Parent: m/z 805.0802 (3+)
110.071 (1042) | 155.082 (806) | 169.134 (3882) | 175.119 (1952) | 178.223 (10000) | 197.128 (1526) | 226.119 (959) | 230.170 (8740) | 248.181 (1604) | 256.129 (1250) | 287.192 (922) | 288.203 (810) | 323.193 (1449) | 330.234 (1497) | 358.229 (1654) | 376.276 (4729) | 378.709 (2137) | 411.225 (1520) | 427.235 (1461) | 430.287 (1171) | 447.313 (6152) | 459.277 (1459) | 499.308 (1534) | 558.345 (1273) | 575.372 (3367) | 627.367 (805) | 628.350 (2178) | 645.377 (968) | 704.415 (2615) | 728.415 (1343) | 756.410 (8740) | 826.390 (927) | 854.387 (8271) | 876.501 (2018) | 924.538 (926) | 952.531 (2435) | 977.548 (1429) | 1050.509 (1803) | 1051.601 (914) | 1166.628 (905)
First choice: [TMT6plex]-SLS[Phospho]EQPVVDTATATEQAK[TMT6plex] (fairly confident, 95%)
PTMs: a TMT 6/10/11-plex tag on the N-terminus, phosphorylation on S3 and a TMT 6/10/11-plex tag on K18
Chemical formula: C94[13C]8H172N23[15N]2O39P
Share of listed intensity explained: 68%
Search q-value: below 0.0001
Taxon: Mus musculus
Observed mass: 2412.219 Da
Assignments: 169.134 [int PV-28] | 197.128 [int PV] | 226.119 [int QP] | 230.170 [cleaved tag] | 376.276 [y1] | 411.225 [int PVVD] | 430.287 [b2] | 447.313 [y2] | 499.308 [b3-98] | 558.345 [y3-17] | 575.372 [y3] | 628.350 [b4-98] | 704.415 [y4] | 756.410 [b5-98] | 826.390 [a5] | 854.387 [b5] | 876.501 [y6] | 952.531 [b7-98] | 977.548 [y7] | 1050.509 [b7] | 1051.601 [b8-98] | 1166.628 [b9-98]

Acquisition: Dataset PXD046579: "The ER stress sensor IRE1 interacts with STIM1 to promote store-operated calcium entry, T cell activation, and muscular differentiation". This one is from Mus musculus. Lysis, trypsin digestion, TMT labelling, pooling, Fe-NTA phosphopeptide enrichment; nanoLC C18 180 min gradient on Orbitrap Fusion Lumos, DDA with HCD MS2 in Orbitrap. Recorded for this sample: strain: mouse embryonic fibroblasts; material: cells; medium: 25 mM glucose medium; extract: Fe-NTA phosphopeptide enrichment; mixed genotypes: IRE1 knockout and IRE1 knockout with IRE1-HA re-expression. Proteolysis was carried out with trypsin. Fragment spectra were generated by HCD and measured on Orbitrap Fusion Lumos.